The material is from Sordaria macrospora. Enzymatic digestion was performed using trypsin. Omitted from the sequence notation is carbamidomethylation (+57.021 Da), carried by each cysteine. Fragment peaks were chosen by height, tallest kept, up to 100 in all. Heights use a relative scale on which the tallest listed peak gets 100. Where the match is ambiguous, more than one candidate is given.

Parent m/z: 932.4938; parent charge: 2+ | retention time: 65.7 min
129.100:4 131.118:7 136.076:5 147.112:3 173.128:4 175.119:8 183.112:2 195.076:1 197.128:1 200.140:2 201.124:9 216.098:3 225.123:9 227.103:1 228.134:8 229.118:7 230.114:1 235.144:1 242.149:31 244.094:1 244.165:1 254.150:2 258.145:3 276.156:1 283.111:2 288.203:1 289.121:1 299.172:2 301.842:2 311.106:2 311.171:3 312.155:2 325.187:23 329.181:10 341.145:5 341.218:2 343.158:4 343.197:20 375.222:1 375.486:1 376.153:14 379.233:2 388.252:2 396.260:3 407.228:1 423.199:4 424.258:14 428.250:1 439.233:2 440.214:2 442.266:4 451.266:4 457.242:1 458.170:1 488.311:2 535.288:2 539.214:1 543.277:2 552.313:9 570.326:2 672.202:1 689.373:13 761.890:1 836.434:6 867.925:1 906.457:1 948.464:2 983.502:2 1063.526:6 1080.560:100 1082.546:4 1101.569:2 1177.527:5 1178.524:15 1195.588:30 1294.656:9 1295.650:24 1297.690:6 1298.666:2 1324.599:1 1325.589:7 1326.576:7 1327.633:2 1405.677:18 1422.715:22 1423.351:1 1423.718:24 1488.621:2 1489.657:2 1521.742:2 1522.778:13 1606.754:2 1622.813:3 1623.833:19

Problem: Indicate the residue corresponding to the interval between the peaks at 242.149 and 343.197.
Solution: A gap of 101.048 fits threonine (T), residue mass 101.048.

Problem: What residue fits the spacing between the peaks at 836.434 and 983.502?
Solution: Difference 147.068, in line with phenylalanine (F) (residue mass 147.068).

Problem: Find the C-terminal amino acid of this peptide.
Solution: Arginine, written R.

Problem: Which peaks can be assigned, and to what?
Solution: 175.119 y1; 288.203 y2; 451.266 y3; 552.313 y4; 689.373 y5; 836.434 y6; 983.502 y7; 1080.560 y8; 1195.588 y9; 1294.656 y10; 1422.715 y11; 242.149 b2; 343.197 b3; 442.266 b4; 570.326 b5; 535.288 y4-NH3; 1063.526 y8-NH3; 1405.677 y11-NH3; 225.123 b2-NH3; 325.187 b3-H2O; 424.258 b4-H2O; 1295.650 b11-NH3; 173.128 internal-TV-CO; 183.112 internal-TV-H2O; 200.140 internal-VQ-CO; 201.124 internal-TV; 228.134 internal-VQ; 230.114 internal-QT; 311.171 internal-QTV-H2O; 312.155 internal-VDP; 329.181 internal-QTV; 428.250 internal-TVQV; 440.214 internal-QVDP; 457.242 internal-QTVQ; 136.076 immonium Y; 1423.718 y11 iso1

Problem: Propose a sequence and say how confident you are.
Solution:
1. IQTVQVDPFFHTYIR [secure]
Probably mixed in: DIM[+15.9949]YFNDDDGTALVEK (2+, m/z 931.41): 147.112 y1; 229.118 b2; 276.156 y2; 375.222 y3; 376.153 b3; 488.311 y4; 539.214 b4